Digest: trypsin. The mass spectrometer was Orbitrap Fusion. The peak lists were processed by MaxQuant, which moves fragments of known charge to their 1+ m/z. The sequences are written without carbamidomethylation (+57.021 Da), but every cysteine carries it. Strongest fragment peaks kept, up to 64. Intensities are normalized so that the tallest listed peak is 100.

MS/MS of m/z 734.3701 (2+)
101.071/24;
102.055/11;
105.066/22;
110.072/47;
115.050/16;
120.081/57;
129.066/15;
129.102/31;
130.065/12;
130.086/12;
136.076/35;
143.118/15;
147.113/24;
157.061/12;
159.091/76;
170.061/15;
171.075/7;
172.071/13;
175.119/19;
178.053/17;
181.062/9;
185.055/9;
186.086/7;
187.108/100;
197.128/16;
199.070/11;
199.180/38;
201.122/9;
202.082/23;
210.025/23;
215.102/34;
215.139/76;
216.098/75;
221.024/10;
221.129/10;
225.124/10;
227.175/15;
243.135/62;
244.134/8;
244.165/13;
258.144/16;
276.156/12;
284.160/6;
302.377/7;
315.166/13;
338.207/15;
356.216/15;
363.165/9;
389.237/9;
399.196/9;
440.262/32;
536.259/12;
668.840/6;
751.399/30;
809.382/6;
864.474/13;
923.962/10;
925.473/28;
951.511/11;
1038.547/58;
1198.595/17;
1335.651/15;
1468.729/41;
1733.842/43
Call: DVSQSSISFQIEK (99%)
Modified residues: none | Chemical formula: C63H102N16O24 | Precursor mass error: +0.2 ppm | Bonds covered: 8 of 12 | Taxon: Homo sapiens | Precursor neutral mass: 1466.726 Da
Identified fragments: 187.108 (a2), 1038.547 (y9), 120.081 (Imm-F), 215.102 (b2), 129.102 (y1-H2O), 751.399 (y6), 147.113 (y1), 101.071 (Imm-Q), 258.144 (y2-H2O), 864.474 (y7), 315.166 (int(VSQ)), 130.086 (y1-NH3), 276.156 (y2), 102.055 (Imm-E), 951.511 (y8), 389.237 (y3), 363.165 (int(SFQ))